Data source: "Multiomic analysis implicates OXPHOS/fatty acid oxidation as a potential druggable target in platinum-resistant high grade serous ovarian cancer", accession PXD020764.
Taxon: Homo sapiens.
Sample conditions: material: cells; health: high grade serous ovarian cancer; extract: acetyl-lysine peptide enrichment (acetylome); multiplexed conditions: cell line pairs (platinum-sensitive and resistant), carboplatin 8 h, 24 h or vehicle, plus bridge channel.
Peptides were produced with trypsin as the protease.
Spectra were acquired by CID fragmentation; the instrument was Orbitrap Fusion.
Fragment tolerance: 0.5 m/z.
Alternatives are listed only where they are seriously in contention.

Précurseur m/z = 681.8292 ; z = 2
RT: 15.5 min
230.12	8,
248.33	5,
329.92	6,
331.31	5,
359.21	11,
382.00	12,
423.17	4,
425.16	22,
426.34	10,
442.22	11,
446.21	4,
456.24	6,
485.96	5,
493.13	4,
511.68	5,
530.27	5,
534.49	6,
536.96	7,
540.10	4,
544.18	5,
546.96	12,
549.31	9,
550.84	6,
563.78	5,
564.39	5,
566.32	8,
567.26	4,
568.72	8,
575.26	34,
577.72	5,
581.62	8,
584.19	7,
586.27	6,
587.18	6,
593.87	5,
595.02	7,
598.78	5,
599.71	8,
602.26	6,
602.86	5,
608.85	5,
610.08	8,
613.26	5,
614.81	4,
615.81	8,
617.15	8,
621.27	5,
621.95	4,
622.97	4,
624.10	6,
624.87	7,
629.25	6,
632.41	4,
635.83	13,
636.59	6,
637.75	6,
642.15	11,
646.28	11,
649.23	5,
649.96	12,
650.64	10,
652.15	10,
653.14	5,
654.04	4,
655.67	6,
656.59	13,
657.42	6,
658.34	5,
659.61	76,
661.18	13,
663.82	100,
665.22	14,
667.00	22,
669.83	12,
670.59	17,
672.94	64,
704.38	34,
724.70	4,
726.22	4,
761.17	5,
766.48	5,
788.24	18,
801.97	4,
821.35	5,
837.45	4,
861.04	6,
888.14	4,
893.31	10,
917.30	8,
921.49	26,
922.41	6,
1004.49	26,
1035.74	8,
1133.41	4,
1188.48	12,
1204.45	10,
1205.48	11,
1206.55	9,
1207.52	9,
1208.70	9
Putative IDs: {"(+229.16)-ESEEGC(+57.02)PK(+42.01)R": 0.99}
Mods: a TMT 6/10/11-plex tag on the N-terminus, carbamidomethylation on C6 and acetylation on K8
Chemical formula: C52[13C]4H92N15[15N]O21S
Precursor mass error: -0.7 ppm
Cleavages seen: 7 of 8
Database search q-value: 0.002
Fragment ions: 331.31 a1, 359.21 b1, 425.16 y3-17, 442.22 y3, 446.21 b2, 575.26 b3, 602.26 y4, 659.61 y5, 672.94 parent-18^2, 704.38 b4, 788.24 y6, 917.30 y7, 921.49 b6, 922.41 b6 M+1, 1004.49 y8, 1188.48 b8